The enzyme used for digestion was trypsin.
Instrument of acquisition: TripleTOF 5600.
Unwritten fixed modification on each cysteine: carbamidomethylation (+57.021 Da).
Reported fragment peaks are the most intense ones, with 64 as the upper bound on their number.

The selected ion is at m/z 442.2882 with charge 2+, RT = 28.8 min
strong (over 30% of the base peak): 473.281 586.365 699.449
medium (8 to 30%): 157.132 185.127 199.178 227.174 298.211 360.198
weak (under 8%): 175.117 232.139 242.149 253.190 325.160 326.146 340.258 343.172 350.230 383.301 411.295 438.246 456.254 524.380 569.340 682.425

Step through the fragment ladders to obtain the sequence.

The precursor at m/z 442.2882 with charge 2+ has a neutral mass of 882.562 Da.

y series, read from the C-terminus, starting from water plus a proton (19.018):
y1 175.117: +156.099 = R
y2 232.139: +57.022 = G
y3 360.198: +128.059 = Q
y4 473.281: +113.083 = L/I
y5 586.365: +113.084 = L/I
y6 699.449: +113.084 = L/I
Gap from the last y ion to MH+: 184.12 = a gap that may be A + L/I (this step gives no order)

b ions: N-terminus first, starting mass one proton (1.007):
b2 185.127: +184.120 = a gap that may be A + L/I (this step gives no order)
b3 298.211: +113.084 = L/I
b4 411.295: +113.084 = L/I
b5 524.380: +113.085 = L/I
Last b ion to MH+ minus water: 341.18 = an open gap

That gives [gap 184.120]LLLQGR; these steps do not settle the rest. I and L are not distinguished.

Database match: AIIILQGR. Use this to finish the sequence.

184.120: AI, 184.121 by calculation
The whole peptide comes to 882.565 Da, against 882.562 measured.

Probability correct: 0.99
Ions assigned: 157.132 [a2], 175.117 [y1], 185.127 [b2], 199.178 [internal II-28], 227.174 [internal II], 232.139 [y2], 242.149 [internal LQ], 298.211 [b3], 340.258 [internal III], 343.172 [y3-17], 350.230 [y6^2], 360.198 [y3], 383.301 [a4], 411.295 [b4], 456.254 [y4-17], 473.281 [y4], 524.380 [b5], 569.340 [y5-17], 586.365 [y5], 682.425 [y6-17], 699.449 [y6]